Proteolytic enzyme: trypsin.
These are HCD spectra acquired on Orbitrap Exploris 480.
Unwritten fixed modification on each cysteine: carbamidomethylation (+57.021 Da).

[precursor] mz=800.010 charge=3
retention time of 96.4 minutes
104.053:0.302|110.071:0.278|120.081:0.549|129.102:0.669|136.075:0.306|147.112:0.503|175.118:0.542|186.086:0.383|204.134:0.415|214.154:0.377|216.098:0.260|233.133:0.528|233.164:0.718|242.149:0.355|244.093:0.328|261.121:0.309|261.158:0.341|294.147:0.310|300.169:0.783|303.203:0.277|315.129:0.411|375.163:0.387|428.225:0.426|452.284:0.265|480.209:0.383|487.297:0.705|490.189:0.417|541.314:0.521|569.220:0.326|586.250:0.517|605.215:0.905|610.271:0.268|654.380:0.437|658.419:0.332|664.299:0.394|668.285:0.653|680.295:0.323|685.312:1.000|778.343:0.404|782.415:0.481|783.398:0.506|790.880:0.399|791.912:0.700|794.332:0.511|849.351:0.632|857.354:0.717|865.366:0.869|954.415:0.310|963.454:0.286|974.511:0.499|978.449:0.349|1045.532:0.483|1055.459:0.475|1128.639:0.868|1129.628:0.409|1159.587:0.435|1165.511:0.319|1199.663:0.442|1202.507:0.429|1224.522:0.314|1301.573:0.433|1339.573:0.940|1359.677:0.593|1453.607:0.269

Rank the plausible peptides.
ANEDVGVPYNDDMLANAEADM[Oxidation]K (near certain, 99%)

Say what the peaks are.
y1 at 147.112, y2 at 294.147, y4 at 480.209, y6 at 680.295, y7 at 794.332, y8 at 865.366, y9 at 978.449, y11 at 1224.522, y13 at 1453.607, y15(2+) at 857.354, b2 at 186.086, b3 at 315.129, b6 at 586.250, b7 at 685.312, y1-18 at 129.102, b6-17 at 569.220, b7-17 at 668.285, int. PYN at 375.163, int. PYND at 490.189, int. PYNDD at 605.215, imm(M) at 104.053, imm(Y) at 136.075